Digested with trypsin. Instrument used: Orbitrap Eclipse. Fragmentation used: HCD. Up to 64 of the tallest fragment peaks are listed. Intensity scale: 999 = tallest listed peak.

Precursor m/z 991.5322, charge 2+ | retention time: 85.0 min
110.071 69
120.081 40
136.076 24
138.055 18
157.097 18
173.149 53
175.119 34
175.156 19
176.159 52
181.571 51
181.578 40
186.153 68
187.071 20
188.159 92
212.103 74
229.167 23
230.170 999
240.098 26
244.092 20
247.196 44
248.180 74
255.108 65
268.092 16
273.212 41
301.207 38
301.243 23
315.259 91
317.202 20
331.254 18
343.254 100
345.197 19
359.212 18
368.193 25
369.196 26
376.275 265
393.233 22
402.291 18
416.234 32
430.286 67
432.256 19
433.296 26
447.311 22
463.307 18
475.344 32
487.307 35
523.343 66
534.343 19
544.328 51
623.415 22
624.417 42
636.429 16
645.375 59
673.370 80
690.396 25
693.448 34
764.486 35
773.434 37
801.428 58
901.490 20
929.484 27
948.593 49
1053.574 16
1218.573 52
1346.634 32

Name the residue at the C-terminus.
Lysine, written K.

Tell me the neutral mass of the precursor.
By the relation M = (m/z − 1.00728) × 2, M is 1981.050 Da.

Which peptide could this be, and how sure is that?
(tmt)-LSGGEQQSSDAGLFK(tmt)
P(correct): 0.99

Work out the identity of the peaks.
  120.081 immonium F
  230.170 intact tag
  244.092 GGE internal
  315.259 a1
  343.254 b1
  376.275 y1
  402.291 a2
  430.286 b2
  487.307 b3
  523.343 y2
  544.328 b4
  636.429 y3
  645.375 a5
  673.370 b5
  693.448 y4
  764.486 y5
  773.434 a6
  801.428 b6
  901.490 a7
  929.484 b7
  1053.574 y8
  1218.573 b10
  1346.634 b12